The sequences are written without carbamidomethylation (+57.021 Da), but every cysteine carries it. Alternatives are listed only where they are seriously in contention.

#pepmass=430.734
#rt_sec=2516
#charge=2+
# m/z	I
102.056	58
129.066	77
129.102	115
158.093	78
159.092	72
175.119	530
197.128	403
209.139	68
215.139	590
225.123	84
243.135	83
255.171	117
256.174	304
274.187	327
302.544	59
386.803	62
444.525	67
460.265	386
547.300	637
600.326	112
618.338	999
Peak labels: a1 = 102.056, y1-NH3 = 158.093, W immonium = 159.092, y1 = 175.119, a2 = 215.139, b2-H2O = 225.123, b2 = 243.135, y2 = 274.187, y3 = 460.265, y4 = 547.300, y5-H2O = 600.326, y5 = 618.338
Interpretation: ELASWVR
Reliability: 99%
Modifications: none | Formula: C39H61N11O11 | Monoisotopic mass: 859.4552 Da | Matched intensity: 76% | Cleavages seen: 5 of 6 | From protein: Hydroxyproline dehydrogenase (PRODH2, Q9UF12) | Residues: 172-178 | Organism: Homo sapiens | Residues whose order the peaks leave open: E1-L2

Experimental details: The sample material stems from Homo sapiens. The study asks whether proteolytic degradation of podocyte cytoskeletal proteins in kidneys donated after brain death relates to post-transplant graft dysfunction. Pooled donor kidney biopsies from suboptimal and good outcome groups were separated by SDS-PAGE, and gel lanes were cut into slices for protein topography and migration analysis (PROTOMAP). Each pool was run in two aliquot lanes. Sample details: run type: fraction series; material: kidney cortex biopsy, pooled; fraction: gel slice 14. Protease for the digest: trypsin. Instrument: Q Exactive HF.